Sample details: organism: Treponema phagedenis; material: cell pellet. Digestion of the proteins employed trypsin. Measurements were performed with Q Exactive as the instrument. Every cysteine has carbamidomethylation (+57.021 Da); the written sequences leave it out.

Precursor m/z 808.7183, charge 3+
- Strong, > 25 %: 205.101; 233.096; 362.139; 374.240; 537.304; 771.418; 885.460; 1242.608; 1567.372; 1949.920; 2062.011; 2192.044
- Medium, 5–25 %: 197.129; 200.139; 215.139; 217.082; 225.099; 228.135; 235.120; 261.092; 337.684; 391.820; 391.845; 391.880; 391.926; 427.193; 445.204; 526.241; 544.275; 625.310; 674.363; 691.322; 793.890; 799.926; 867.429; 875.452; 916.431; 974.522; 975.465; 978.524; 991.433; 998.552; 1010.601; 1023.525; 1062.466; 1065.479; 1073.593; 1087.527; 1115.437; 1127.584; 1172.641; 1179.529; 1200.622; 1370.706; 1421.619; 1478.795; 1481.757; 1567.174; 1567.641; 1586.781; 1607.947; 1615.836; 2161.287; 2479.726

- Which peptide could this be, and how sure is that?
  {"TMEITDFSEKDEINPHYGAVK": "very strong"}

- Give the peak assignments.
  * 771.418 = y(7)
* 205.101 = a(2)
* 1949.920 = y(17)
* 1242.608 = y(11)
* 362.139 = b(3)
* 537.304 = y(5)
* 2192.044 = y(19)
* 233.096 = b(2)
* 374.240 = y(4)
* 885.460 = y(8)
* 867.429 = y(15)(2+)
* 1586.781 = y(14)
* 1127.584 = y(10)
* 625.310 = internal PHYGAV
* 674.363 = y(6)
* 1370.706 = y(12)
* 215.139 = internal IT
* 228.135 = internal IN
* 200.139 = internal IN-CO
* 1087.527 = y(19)-H2O(2+)
* 217.082 = internal TD
* 235.120 = internal PH
* 975.465 = y(17)(2+)
* 793.890 = y(14)(2+)
* 337.684 = y(6)(2+)
* 261.092 = internal ME
* 916.431 = y(16)-NH3(2+)
* 526.241 = internal PHYGA
* 197.129 = internal IT-H2O